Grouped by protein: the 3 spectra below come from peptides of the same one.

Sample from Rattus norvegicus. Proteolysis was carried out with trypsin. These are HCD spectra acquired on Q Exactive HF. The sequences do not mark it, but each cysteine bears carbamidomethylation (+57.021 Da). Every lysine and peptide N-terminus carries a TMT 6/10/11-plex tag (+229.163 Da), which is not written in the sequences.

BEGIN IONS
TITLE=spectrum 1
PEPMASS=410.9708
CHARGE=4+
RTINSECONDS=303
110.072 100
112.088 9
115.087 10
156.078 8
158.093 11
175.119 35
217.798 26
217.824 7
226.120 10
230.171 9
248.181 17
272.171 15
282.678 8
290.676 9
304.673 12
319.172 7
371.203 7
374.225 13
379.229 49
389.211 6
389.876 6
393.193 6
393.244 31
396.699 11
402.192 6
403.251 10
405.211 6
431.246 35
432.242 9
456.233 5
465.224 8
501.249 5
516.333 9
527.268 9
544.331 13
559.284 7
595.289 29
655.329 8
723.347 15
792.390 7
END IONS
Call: GGSLPAHHQAHGSR (prob. 0.99)
Identified fragments:
175.119	y1
319.172	y3
456.233	y4
527.268	y5
655.329	y6
792.390	y7
396.699	y7++
465.224	y8++
431.246	b3
544.331	b4
158.093	y1-NH3
403.251	a3
516.333	a4
110.072	imm(H)
112.088	imm(R-NH3)
230.171	intact tag

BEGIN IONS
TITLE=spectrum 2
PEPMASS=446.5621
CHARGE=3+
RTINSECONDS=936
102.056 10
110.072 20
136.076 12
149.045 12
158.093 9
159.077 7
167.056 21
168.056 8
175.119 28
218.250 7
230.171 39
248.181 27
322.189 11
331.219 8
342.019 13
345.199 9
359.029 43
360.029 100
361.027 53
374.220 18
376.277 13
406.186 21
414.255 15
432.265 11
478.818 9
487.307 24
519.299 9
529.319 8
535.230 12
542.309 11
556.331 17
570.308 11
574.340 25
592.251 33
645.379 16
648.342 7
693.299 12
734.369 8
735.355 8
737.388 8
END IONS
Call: GSLSATGEACR (prob. 0.99)
Identified fragments:
175.119	y1
406.186	y3
535.230	y4
592.251	y5
693.299	y6
374.220	b2
487.307	b3
574.340	b4
645.379	b5
158.093	y1-NH3
556.331	b4-H2O
102.056	imm(E)
230.171	intact tag

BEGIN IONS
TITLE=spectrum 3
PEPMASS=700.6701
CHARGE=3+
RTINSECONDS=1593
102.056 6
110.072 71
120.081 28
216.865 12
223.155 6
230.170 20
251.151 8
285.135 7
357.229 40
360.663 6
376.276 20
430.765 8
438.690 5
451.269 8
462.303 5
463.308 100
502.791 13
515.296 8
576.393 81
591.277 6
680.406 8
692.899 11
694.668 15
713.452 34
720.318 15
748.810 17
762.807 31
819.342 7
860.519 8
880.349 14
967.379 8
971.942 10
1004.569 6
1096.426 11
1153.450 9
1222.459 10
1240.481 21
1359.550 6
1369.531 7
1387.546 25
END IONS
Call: SCNECSEGSFHLSK (prob. 0.99)
Identified fragments:
376.276	y1
463.308	y2
576.393	y3
713.452	y4
357.229	y4++
860.519	y5
430.765	y5++
1004.569	y7
502.791	y7++
591.277	b3
720.318	b4
880.349	b5
967.379	b6
1096.426	b7
1153.450	b8
1240.481	b9
1387.546	b10
762.807	b11++
819.342	b12++
223.155	y2-H2O++
1222.459	b9-H2O
1369.531	b10-H2O
1359.550	a10
694.668	prec-H2O+++
251.151	internal HL
285.135	internal FH
102.056	imm(E)
110.072	imm(H)
120.081	imm(F)
230.170	intact tag

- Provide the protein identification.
  Heparan sulfate proteoglycan 2 (Hspg2, F1LTJ5).